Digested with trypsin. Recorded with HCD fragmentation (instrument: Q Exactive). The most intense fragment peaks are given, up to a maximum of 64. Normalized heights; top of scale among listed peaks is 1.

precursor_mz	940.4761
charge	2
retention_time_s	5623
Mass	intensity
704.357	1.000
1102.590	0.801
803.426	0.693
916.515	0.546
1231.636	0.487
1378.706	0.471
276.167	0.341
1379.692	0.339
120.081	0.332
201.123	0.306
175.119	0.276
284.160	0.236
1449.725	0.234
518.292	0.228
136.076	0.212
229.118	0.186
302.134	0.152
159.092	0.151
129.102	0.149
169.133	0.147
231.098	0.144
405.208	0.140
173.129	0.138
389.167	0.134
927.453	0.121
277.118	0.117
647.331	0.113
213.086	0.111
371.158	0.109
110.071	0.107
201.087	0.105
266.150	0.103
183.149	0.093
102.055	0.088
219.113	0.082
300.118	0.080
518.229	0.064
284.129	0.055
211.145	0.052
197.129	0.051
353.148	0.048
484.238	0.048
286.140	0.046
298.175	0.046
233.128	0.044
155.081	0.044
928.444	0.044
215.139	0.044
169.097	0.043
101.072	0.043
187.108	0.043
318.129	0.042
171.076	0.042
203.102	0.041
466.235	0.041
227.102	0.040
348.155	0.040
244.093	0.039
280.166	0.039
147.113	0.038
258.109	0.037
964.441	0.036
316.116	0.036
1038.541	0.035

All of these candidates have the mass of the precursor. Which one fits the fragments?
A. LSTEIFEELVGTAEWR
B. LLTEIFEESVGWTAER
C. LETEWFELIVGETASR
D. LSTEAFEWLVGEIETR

D: LSTEAFEWLVGEIETR.

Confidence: 0.99
Fragment annotation:
E immonium: 102.055
F immonium: 120.081
W immonium: 159.092
a2: 173.129
y1: 175.119
int EA: 201.087
b2: 201.123
int TE-CO: 203.102
int TE-H2O: 213.086
int AF: 219.113
int TE: 231.098
y2: 276.167
int FE: 277.118
b3-H2O: 284.160
int VGE: 286.140
int STE-H2O: 300.118
int TEA: 302.134
int STE: 318.129
int EAF: 348.155
int STEA: 389.167
y3: 405.208
b5-H2O: 484.238
y4: 518.292
y5: 647.331
y6: 704.357
y7: 803.426
y8: 916.515
b8: 964.441
y9: 1102.590
y10: 1231.636
y11: 1378.706
y12: 1449.725